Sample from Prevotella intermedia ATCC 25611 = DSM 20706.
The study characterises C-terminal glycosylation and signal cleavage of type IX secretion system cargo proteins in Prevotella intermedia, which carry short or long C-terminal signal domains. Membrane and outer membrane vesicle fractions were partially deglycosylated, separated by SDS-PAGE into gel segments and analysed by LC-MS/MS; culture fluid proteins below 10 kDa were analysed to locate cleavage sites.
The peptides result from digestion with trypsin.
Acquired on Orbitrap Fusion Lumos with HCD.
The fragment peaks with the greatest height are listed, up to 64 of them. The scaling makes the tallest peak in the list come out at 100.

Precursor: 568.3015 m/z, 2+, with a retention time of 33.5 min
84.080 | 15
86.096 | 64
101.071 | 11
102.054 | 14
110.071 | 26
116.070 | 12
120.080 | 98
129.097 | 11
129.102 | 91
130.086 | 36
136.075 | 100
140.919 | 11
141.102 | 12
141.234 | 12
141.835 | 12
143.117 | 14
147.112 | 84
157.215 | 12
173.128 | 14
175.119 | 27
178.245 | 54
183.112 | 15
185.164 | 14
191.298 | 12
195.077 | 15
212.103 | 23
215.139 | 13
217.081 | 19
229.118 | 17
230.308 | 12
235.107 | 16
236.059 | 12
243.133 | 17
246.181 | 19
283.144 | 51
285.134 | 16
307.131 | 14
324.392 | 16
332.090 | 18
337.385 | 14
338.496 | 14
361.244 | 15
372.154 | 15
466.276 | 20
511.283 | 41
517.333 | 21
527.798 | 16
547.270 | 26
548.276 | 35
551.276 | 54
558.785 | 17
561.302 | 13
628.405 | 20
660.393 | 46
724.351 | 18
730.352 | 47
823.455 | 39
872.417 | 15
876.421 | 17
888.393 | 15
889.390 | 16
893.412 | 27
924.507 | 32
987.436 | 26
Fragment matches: imm K-17 (84.080), imm L/I (86.096), y1-18 (129.102), y1-17 (130.086), imm Y (136.075), y1 (147.112), b2-17 (195.077), b2 (212.103), y3 (361.244), y9^2 (511.283), y5 (517.333), y6 (660.393), y7 (823.455), b8 (876.421), y8 (924.507)
Hits:
- NPTYE(me)GVTLK (prob. 0.90)
Precursor error: -3.2 ppm; Explained intensity: 38%; Bonds covered: 8 of 9; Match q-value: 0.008